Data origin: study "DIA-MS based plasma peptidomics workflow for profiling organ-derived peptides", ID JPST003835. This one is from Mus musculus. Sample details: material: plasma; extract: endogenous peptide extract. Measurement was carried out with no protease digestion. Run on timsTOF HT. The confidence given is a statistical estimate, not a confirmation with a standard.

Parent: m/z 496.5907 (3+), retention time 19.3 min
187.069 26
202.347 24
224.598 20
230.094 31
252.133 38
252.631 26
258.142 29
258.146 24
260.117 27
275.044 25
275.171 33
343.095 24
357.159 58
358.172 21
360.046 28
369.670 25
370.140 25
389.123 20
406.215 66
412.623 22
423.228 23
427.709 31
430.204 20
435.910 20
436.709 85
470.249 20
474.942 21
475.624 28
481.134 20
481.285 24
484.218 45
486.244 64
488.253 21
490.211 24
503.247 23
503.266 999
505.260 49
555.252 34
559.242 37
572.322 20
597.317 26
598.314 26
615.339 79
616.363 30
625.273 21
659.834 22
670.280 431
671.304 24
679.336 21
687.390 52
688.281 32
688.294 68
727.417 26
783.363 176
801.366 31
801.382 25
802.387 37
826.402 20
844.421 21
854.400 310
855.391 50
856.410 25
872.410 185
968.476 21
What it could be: {"EESRADIAIPMQK": "very high, 99%"}
Chemical formula: C62H106N18O22S; Calculated mass: 1486.7450 Da; Error: +3.6 ppm; Matched intensity: 74%; Backbone bonds with an ion: 7 of 12; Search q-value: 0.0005
Ions assigned: 503.266 = y4; 670.280 = b6-H2O; 854.400 = b8-H2O; 872.410 = b8; 783.363 = b7-H2O; 436.709 = b8²⁺; 615.339 = y11²⁺; 688.294 = b6; 406.215 = y3; 486.244 = y4-NH3; 357.159 = int(PMQ); 687.390 = y6; 855.391 = b8-NH3; 484.218 = b4-H2O; 252.133 = y4²⁺; 555.252 = b5-H2O; 275.171 = y2; 427.709 = b8-H2O²⁺; 801.366 = b7; 258.146 = y2-NH3; 968.476 = b9-NH3; 844.421 = a8; 430.204 = int(SRAD)